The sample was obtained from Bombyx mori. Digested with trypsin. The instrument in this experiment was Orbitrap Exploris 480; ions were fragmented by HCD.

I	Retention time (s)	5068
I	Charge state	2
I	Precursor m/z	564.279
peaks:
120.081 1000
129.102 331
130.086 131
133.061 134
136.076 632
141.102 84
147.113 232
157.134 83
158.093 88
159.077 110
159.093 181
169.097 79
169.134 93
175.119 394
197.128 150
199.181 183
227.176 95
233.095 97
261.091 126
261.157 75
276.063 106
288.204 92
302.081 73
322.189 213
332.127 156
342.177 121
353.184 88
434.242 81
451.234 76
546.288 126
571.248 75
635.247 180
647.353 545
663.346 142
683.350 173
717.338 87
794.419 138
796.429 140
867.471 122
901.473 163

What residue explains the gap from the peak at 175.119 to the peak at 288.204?
Delta = 113.085; match: leucine or isoleucine (L/I) (residue mass 113.084).

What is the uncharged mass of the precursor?
It is 1126.543 Da, since (m/z − 1.00728) × 2 gives that value.

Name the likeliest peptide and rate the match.
MEALHEELR 99%

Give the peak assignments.
y1-17 = 158.093, y1 = 175.119, a2 = 233.095, b2 = 261.091, y2 = 288.204, int. ALH = 322.189, b3 = 332.127, y5(2+) = 342.177, y7(2+) = 434.242, int. EALH = 451.234, y4 = 546.288, y5 = 683.350, y6 = 796.429, y7 = 867.471